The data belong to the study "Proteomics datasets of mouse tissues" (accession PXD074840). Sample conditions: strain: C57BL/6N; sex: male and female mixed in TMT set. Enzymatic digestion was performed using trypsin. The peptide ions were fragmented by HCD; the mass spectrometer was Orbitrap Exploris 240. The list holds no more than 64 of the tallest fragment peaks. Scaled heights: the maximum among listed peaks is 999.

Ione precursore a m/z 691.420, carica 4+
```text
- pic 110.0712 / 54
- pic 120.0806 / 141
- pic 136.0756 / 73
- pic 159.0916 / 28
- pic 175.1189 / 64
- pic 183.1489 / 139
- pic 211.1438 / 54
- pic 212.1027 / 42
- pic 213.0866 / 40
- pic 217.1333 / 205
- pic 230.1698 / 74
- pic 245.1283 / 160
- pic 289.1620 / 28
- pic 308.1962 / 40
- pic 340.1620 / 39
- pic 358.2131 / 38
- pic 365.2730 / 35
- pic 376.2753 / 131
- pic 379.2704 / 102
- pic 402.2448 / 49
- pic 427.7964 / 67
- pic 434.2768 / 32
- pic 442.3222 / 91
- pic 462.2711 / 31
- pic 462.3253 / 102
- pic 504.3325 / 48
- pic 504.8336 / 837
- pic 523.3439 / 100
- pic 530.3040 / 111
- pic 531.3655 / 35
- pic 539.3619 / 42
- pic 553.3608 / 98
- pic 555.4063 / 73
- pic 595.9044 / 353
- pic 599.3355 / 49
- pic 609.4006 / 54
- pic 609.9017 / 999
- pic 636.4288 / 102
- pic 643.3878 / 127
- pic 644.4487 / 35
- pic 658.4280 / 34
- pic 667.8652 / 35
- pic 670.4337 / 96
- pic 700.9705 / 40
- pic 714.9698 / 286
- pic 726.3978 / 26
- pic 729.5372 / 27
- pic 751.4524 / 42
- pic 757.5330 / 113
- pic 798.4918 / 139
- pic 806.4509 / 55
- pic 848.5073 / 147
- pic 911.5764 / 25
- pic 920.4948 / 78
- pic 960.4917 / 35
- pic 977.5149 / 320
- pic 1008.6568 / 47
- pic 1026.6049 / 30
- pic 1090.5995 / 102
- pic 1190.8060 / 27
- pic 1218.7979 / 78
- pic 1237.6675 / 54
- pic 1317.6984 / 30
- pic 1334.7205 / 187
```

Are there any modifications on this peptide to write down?
Yes; a TMT 6/10/11-plex tag on the N-terminus and a TMT 6/10/11-plex tag on K2.

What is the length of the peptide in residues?
Its length is 21 residues.

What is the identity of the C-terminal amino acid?
Arginine (R)

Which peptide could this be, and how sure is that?
[+229.1629]-GK[+229.1629]LPPGPIPLPFIGNYLQLNR (very high)

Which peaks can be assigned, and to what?
b8++ at 609.9017; b6++ at 504.8336; y8 at 977.5149; b10++ at 714.9698; int. PF-CO at 217.1333; y11 at 1334.7205; int. PF at 245.1283; immonium F at 120.0806; int. LP-CO at 183.1489; y5 at 643.3878; b3 at 757.5330; y4 at 530.3040; y9 at 1090.5995; b3++ at 379.2704; b7++ at 553.3608; b8 at 1218.7979; y7 at 920.4948; whole tag at 230.1698; immonium Y at 136.0756; b4++ at 427.7964; y1 at 175.1189; y6 at 806.4509; int. LP at 211.1438; y10 at 1237.6675; y3 at 402.2448; b6 at 1008.6568; int. LPP at 308.1962; int. LPF at 358.2131; y8-NH3 at 960.4917; y11++ at 667.8652; b2 at 644.4487; b9++ at 658.4280; int. PPGPI at 462.2711; y11-NH3 at 1317.6984; y2 at 289.1620; a8 at 1190.8060; a3 at 729.5372
Probable co-eluting peptide: [+229.1629]-LVIDQIDNGFFSPNQPDLFK[+229.1629], 4+, precursor 692.13. Ions: y1 at 376.2753; b2 at 442.3222; y2 at 523.3439; b3 at 555.4063; y3 at 636.4288; b4 at 670.4337; y4 at 751.4524; b5 at 798.4918; y5 at 848.5073; b6 at 911.5764; b7 at 1026.6049